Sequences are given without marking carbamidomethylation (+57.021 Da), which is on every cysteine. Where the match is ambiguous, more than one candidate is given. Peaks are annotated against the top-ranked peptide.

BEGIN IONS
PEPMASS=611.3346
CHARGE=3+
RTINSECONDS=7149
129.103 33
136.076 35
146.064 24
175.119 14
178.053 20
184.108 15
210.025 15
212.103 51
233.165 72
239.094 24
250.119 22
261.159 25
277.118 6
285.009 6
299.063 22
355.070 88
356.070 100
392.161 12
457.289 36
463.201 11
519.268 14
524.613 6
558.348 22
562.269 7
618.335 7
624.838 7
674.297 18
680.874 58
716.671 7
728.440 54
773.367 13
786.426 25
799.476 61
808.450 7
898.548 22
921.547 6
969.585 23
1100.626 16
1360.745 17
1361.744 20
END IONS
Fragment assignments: imm(Y) 136.076, y1 175.119, int. PN-CO 184.108, int. PN 212.103, a2 233.165, b2 261.159, y4 457.289, int. PYMA 463.201, int. PYMAV 562.269, int. PNPYMA 674.297, y13++ 680.874, y7 728.440, y15++ 786.426, y8 799.476, y9 898.548, y10 969.585, y11 1100.626, y13 1360.745, y13 isotope 1361.744
Proposed peptide: IFPNPYMAVAGLTPGKR
Conf.: almost certain, 99%
Close rivals: n/a
Calculated monoisotopic mass: 1830.9815 Da; Error: +0.3 ppm; Intensity explained: 56%; Bond coverage: 9 of 16; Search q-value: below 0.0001; Organism: Caenorhabditis elegans; Observed mass: 1830.982 Da; Residues whose order the peaks leave open: I1-F2, P3-N4, P5-Y6, G11-T13, P14-K16

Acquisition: organism=Caenorhabditis elegans. The sample: material: whole worms; extract: tryptic digest of worm lysate. The protease here was trypsin. Mass spectrometer used: Q Exactive.